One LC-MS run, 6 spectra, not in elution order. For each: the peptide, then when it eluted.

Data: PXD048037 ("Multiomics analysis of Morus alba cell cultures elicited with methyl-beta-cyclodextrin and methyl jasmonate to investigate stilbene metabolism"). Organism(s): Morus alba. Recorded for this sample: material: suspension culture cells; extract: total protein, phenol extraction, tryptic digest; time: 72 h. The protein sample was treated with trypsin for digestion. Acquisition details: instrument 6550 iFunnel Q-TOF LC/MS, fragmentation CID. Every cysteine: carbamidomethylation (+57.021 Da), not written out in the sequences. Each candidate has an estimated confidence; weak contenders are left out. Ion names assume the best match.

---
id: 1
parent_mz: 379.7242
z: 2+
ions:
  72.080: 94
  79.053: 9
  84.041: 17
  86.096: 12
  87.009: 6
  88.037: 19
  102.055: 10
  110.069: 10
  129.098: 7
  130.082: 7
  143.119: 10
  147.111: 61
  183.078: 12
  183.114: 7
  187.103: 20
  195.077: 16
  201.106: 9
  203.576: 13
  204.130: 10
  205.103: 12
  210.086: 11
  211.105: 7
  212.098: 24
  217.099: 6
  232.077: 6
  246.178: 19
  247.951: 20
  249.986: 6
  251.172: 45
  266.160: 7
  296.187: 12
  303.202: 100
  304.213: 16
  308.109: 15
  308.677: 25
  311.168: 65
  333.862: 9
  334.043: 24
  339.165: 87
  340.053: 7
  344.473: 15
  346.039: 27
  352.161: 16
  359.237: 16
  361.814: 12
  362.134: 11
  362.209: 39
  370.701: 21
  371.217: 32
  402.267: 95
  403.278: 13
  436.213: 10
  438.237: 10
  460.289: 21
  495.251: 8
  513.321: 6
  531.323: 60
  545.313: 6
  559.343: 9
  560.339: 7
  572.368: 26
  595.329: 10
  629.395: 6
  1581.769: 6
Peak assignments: y1 = 147.111; y2 = 246.178; y3 = 303.202; y4 = 402.267; y5 2+ = 251.172; y6 = 572.368; y7 = 629.395; b4-H2O = 339.165; b5-H2O = 438.237; b6-H2O = 495.251; a1 = 102.055; precursor-NH3 2+ = 371.217; Imm-V = 72.080
Peptide: EGAVVGVK (confidence 99%)
Recorded at 16.9 min

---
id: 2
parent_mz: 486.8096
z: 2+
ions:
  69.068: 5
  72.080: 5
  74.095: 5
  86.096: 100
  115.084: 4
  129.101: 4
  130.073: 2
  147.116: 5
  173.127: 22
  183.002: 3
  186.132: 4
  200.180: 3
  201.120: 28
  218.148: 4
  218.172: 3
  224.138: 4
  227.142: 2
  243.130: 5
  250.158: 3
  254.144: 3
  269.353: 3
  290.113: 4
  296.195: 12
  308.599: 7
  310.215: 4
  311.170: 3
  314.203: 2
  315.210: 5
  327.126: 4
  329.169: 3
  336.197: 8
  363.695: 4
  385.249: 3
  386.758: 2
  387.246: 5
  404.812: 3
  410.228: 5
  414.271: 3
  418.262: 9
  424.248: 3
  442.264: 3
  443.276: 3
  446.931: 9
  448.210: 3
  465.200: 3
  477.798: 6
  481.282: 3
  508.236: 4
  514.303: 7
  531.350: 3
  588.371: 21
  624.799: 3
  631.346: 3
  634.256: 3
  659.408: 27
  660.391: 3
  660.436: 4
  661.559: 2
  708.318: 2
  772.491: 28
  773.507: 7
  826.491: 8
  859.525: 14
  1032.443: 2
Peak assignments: y2 = 218.148; y4 = 418.262; y5 = 531.350; y6 = 588.371; y7 = 659.408; y8 = 772.491; y9 = 859.525; b2 = 201.120; b3 = 314.203; b4 = 385.249; b5 = 442.264; b9 = 826.491; y1-H2O = 129.101; b3-H2O = 296.195; b5-H2O = 424.248; a2 = 173.127; a5 = 414.271; precursor-H2O 2+ = 477.798; Imm-L/I = 86.096
Peptide: ISLAGLSLAK (confidence 99%)
Recorded at 64.0 min

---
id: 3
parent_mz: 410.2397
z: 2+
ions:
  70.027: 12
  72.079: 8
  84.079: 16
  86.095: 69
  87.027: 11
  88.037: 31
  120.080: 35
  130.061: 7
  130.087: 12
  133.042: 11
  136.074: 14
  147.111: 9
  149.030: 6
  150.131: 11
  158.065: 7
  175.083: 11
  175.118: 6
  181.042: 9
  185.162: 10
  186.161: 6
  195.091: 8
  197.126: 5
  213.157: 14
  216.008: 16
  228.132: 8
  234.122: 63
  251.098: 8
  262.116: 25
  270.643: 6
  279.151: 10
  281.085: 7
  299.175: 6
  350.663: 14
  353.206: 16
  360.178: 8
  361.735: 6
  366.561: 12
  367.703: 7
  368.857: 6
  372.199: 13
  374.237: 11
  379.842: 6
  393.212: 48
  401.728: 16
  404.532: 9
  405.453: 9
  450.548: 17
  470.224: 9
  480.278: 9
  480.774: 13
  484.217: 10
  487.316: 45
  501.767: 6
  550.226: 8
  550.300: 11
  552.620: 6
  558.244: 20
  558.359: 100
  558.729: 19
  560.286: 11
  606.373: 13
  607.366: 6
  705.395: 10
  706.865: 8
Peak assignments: y1 = 147.111; y3 = 374.237; y4 = 487.316; y5 = 558.359; b2 = 262.116; b5 = 560.286; y1-NH3 = 130.087; a2 = 234.122; precursor-NH3 2+ = 401.728; int IN = 228.132; Imm-K-NH3 = 84.079; Imm-L/I = 86.095; Imm-F = 120.080
Peptide: NFAINLK (confidence 95%)
Recorded at 48.8 min

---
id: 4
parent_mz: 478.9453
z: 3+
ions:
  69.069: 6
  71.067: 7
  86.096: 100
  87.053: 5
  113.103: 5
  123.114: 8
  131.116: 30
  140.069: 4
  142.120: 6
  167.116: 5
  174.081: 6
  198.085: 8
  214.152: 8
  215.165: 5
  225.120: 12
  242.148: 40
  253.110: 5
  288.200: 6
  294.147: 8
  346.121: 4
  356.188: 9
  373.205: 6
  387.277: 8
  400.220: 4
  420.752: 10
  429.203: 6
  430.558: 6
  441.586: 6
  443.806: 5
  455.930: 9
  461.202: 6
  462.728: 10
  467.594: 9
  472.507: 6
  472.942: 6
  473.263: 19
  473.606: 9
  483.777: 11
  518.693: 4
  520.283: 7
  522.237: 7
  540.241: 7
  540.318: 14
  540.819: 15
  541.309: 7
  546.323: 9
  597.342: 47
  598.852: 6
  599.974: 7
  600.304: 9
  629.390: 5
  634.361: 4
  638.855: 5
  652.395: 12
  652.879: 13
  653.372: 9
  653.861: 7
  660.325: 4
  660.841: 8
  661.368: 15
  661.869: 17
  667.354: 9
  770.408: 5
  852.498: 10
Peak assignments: y2 = 288.200; y3 = 387.277; y5 = 652.395; y7 = 852.498; y8 2+ = 483.777; y9 2+ = 540.318; y10 2+ = 597.342; y11 2+ = 661.368; b2 = 242.148; b3 = 356.188; b2-NH3 = 225.120; a2 = 214.152; precursor-H2O 3+ = 472.942; precursor-NH3 3+ = 473.263; Imm-L/I = 86.096; y9 2+ 13C = 540.819; y11 2+ 13C = 661.869
Peptide: IQNLNSLQHVLR (confidence 99%)
Recorded at 52.6 min

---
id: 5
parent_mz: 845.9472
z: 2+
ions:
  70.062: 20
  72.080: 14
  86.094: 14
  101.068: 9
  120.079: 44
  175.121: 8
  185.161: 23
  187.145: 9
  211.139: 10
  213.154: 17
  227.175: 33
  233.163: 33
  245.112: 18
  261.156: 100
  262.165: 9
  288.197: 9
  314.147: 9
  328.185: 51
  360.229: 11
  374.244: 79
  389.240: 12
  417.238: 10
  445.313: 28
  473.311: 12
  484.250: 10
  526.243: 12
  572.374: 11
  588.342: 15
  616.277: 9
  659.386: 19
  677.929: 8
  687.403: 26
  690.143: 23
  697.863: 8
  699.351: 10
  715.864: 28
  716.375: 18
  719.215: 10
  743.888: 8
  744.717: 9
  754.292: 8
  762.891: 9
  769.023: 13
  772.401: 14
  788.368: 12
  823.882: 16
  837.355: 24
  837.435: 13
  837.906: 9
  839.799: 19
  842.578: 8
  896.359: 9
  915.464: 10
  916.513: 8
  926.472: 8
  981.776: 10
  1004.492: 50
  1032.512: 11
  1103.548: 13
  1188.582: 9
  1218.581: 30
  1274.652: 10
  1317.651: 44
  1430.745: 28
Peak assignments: y1 = 175.121; y3 = 417.238; y8 = 1004.492; y9 = 1103.548; y10 = 1218.581; y11 = 1317.651; y12 = 1430.745; y12 2+ = 715.864; y13 2+ = 772.401; b2 = 261.156; b3 = 374.244; b4 = 473.311; b5 = 588.342; b6 = 687.403; b9 = 1032.512; b11 = 1274.652; a2 = 233.163; a4 = 445.313; precursor-NH3 2+ = 837.435; int IL = 227.175; int LVD = 328.185; Imm-V = 72.080; Imm-L/I = 86.094; Imm-F = 120.079
Peptide: FILVDVSEEEIELR (confidence 99%)
Recorded at 83.2 min

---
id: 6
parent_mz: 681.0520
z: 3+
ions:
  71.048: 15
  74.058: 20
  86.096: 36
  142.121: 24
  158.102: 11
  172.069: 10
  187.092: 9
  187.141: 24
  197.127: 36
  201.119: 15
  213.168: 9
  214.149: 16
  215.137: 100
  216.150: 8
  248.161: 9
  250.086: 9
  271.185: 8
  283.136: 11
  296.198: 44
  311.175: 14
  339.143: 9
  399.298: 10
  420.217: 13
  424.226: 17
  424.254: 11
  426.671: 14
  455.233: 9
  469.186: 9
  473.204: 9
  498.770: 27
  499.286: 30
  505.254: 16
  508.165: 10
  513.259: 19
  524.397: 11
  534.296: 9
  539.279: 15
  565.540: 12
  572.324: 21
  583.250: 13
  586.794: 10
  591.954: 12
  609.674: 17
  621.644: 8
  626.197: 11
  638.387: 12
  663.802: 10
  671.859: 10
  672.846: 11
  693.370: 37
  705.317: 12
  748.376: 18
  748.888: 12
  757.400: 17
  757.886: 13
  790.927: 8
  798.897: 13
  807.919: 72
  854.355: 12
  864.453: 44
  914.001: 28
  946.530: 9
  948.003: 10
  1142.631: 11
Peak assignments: y2 = 248.161; y7 = 748.376; y8 2+ = 424.226; y9 = 946.530; y11 = 1142.631; y14 2+ = 693.370; y15 2+ = 757.400; y16 2+ = 807.919; y17 2+ = 864.453; y18 2+ = 914.001; b2 = 215.137; b19 2+ = 948.003; y15-NH3 2+ = 748.888; b2-H2O = 197.127; b3-H2O = 296.198; b6-H2O = 638.387; a2 = 187.141; Imm-L/I = 86.096
Peptide: ITVITQGADPVVVAEDGKTK (confidence 90%)
Recorded at 52.5 min